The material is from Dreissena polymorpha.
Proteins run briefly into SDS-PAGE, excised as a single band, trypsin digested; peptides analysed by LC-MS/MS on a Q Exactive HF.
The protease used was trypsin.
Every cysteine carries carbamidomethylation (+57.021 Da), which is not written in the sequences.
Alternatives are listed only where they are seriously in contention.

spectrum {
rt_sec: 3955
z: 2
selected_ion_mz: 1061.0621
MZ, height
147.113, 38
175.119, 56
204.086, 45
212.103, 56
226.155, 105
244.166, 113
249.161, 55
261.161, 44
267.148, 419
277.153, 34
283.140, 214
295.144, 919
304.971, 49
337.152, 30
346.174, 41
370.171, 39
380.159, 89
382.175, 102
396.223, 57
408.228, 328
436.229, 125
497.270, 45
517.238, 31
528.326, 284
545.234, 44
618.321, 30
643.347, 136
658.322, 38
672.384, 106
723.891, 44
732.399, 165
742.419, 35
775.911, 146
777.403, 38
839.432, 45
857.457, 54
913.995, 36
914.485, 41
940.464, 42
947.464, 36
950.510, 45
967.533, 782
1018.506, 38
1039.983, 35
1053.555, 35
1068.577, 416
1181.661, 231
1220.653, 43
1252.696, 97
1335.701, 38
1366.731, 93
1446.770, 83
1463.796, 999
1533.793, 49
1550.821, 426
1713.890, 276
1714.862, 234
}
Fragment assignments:
| m/z | ion |
|---|---|
| 147.113 | y(1) |
| 244.166 | y(2) |
| 528.326 | y(4) |
| 643.347 | y(5) |
| 742.419 | y(6) |
| 967.533 | y(8) |
| 1068.577 | y(9) |
| 1181.661 | y(10) |
| 1252.696 | y(11) |
| 1366.731 | y(12) |
| 1463.796 | y(13) |
| 732.399 | y(13)^2 |
| 1550.821 | y(14) |
| 775.911 | y(14)^2 |
| 1713.890 | y(15) |
| 857.457 | y(15)^2 |
| 913.995 | y(16)^2 |
| 295.144 | b(2) |
| 408.228 | b(3) |
| 658.322 | b(5) |
| 940.464 | b(8) |
| 1053.555 | b(9) |
| 226.155 | y(2)-18 |
| 950.510 | y(8)-17 |
| 1446.770 | y(13)-17 |
| 723.891 | y(13)-17^2 |
| 1533.793 | y(14)-17 |
| 267.148 | a(2) |
| 212.103 | int(PN) |
| 249.161 | int(IY-28) |
| 261.161 | int(FI) |
| 277.153 | int(IY) |
| 283.140 | int(PNA) |
| 370.171 | int(SPNA) |
| 396.223 | int(PNAL) |
| 497.270 | int(PNALT) |
Likeliest peptide: FFIYSPNALTPQVDRQPK
P(correct): 99%
PTMs: none; Calculated monoisotopic mass: 2120.1055 Da; Matched intensity: 84%; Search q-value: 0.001; Protein match: Acetyl-CoA hydrolase (DPMN_118906, A0A9D4JRH9); Protein positions: 24-41; Species: Dreissena polymorpha; Peptide ends: one end was not made by the enzyme; Residues whose order the peaks leave open: P11-Q12, R15-Q16